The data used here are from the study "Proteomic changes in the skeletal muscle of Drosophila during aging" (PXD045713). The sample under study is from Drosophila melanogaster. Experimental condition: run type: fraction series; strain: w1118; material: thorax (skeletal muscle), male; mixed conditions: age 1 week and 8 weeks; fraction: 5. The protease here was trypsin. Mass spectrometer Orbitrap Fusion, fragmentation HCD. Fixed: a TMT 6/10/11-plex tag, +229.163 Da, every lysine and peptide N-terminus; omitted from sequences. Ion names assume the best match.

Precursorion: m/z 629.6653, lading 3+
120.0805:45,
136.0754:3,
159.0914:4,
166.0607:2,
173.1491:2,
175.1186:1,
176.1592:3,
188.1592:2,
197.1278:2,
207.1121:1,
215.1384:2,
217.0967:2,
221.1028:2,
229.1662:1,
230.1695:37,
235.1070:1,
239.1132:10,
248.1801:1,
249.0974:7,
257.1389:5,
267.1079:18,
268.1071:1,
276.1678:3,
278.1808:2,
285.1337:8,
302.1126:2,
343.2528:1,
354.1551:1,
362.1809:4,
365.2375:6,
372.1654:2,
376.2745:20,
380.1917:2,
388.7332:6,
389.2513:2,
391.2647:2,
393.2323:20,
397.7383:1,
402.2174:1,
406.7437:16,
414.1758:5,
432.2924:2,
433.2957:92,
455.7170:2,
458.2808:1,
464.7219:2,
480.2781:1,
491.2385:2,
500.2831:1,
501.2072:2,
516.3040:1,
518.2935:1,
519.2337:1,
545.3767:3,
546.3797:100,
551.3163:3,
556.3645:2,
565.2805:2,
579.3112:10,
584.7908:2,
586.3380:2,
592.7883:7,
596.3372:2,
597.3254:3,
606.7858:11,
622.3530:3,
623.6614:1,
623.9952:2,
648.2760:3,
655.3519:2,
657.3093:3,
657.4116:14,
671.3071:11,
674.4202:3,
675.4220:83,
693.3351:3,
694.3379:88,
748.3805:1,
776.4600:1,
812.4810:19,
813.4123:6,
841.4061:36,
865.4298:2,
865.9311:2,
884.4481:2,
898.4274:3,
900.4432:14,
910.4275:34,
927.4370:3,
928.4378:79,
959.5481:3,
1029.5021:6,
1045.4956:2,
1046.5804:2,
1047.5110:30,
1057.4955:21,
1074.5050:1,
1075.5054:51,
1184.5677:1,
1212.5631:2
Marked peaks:
546.3797 y3
433.2957 y2
694.3379 b3
675.4220 y4
928.4378 b5
1075.5054 b6
120.0805 immonium F
230.1695 intact tag
841.4061 b4
910.4275 b5-H2O
1047.5110 a6
1057.4955 b6-H2O
393.2323 b1
376.2745 y1
812.4810 y5
267.1079 HE internal
406.7437 y5++
657.4116 y4-H2O
900.4432 a5
606.7858 b7++
671.3071 b8++
579.3112 b2
239.1132 HE-CO internal
285.1337 FH internal
249.0974 HE-H2O internal
813.4123 a4
365.2375 a1
257.1389 FH-CO internal
414.1758 FHE internal
362.1809 HEI-H2O internal
159.0914 immonium W
959.5481 y6
136.0754 immonium Y
551.3163 a2
597.3254 y8++
1046.5804 y7
302.1126 WD internal
380.1917 HEI internal
217.0967 FS-H2O internal
372.1654 SFH internal
1212.5631 b7
623.9952 prec-NH3+++
501.2072 SFHE internal
354.1551 SFH-H2O internal
207.1121 FS-CO internal
235.1070 FS internal
623.6614 prec-H2O+++
397.7383 y5-H2O++
1184.5677 a7
519.2337 FSFH internal
480.2781 y6++
Shortlist:
#1 YWDFSFHEIGK [99%]
Modifications: only the fixed ones
Elemental formula: C86[13C]8H129N17[15N]2O22
Calculated monoisotopic mass: 1885.9769 Da
Error: -1.5 ppm
Bond coverage: 10 of 10
Order not fixed by the main ion series: none